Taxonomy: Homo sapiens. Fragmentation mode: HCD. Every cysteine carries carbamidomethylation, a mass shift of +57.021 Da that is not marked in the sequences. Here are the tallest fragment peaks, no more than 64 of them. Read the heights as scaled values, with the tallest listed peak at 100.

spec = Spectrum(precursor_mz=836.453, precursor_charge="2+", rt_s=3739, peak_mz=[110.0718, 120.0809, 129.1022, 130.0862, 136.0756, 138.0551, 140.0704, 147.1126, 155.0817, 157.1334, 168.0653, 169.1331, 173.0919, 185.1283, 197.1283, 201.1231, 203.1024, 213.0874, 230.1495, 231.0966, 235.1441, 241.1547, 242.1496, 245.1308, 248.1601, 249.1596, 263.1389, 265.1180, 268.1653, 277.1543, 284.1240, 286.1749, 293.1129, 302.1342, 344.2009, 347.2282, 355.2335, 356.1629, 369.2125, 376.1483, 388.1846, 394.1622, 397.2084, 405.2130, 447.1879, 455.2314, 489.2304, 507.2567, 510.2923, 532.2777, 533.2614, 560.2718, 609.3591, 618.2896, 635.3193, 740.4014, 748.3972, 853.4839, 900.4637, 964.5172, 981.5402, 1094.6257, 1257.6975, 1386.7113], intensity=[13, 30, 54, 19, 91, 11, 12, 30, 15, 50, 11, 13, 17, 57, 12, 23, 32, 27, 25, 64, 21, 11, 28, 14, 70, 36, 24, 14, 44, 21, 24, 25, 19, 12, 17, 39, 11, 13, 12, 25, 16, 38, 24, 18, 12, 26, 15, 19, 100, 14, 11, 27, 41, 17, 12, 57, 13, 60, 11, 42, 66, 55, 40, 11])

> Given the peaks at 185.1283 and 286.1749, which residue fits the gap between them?
The residue matching the gap of 101.0466 is threonine (T), residue mass 101.0477.

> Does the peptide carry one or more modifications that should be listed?
No, nothing to report.

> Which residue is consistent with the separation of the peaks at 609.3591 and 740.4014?
The match is methionine (M): gap 131.0423, residue mass 131.0405.

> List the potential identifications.
  LATEYLQLMVYVTK | 99%

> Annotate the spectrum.
- 510.29: y4
- 136.08: imm Y
- 248.16: y2
- 981.54: y8
- 231.10: internal TE
- 853.48: y7
- 740.40: y6
- 185.13: b2
- 1094.63: y9
- 129.10: y1-H2O
- 157.13: a2
- 268.17: b3-H2O
- 964.52: y8-NH3
- 609.36: y5
- 1257.70: y10
- 347.23: y3
- 394.16: internal TEY
- 249.16: internal YL-CO
- 203.10: internal TE-CO
- 147.11: y1
- 242.15: internal LQ
- 560.27: b5-H2O
- 213.09: internal TE-H2O
- 376.15: internal TEY-H2O
- 230.15: y2-H2O
- 286.17: b3
- 397.21: b4-H2O
- 263.14: internal VY
- 284.12: internal ATE-H2O
- 201.12: internal VT
- 277.15: internal YL
- 235.14: internal VY-CO
- 130.09: y1-NH3
- 293.11: internal EY
- 405.21: internal YLQ
- 173.09: internal AT
- 344.20: internal LMV
- 155.08: internal AT-H2O
- 265.12: internal EY-CO
- 245.13: internal LM
- 302.13: internal ATE
- 355.23: internal LQL

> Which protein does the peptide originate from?
Tumor necrosis factor ligand superfamily member 11 (TNFSF11, O14788), residues 231 to 244.

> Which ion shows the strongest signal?
At m/z 510.2923 the ion is y4, which denotes the last 4 residues (YVTK), charge 1+.

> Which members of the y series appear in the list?
y1, y2, y3, y4, y5, y6, y7, y8, y9 and y10.

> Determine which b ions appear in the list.
b2 and b3.